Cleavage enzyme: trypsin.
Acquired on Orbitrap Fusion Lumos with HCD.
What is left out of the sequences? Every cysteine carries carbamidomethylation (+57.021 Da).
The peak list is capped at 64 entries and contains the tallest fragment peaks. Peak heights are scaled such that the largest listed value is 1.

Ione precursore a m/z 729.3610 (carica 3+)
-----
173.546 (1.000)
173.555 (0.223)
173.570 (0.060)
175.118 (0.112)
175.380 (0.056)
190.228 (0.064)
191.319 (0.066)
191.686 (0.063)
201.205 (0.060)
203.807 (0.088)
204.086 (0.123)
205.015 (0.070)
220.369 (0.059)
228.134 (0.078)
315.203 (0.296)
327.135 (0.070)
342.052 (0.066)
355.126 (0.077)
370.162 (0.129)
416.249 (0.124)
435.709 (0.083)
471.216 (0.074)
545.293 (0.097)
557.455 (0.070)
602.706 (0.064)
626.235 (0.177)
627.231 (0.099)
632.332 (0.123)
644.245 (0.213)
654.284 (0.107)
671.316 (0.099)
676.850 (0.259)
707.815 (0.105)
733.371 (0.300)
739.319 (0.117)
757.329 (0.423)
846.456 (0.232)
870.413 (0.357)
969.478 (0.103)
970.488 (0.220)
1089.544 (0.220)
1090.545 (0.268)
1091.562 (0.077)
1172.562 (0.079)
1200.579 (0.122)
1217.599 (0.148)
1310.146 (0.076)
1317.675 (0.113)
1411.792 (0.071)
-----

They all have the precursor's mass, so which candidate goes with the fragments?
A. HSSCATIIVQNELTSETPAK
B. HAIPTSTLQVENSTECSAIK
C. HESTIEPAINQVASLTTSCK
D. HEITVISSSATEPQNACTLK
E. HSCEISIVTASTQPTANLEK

(A)
The number of matched b and y ions is 12 for A, 0 for B, 0 for C, 1 for D and 0 for E.

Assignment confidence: 0.99
Fragment matches: 757.33 -> b7, 870.41 -> b8, 733.37 -> y7, 315.20 -> y3, 1090.55 -> y10 isotope, 846.46 -> y8, 1089.54 -> y10, 644.25 -> b6, 626.24 -> b6-H2O, 1217.60 -> y11, 370.16 -> b7-H2O++, 416.25 -> y4, 1200.58 -> y11-NH3, 739.32 -> b7-H2O, 969.48 -> b9, 545.29 -> y5, 435.71 -> b8++, 228.13 -> int VQ, 471.22 -> int VQNE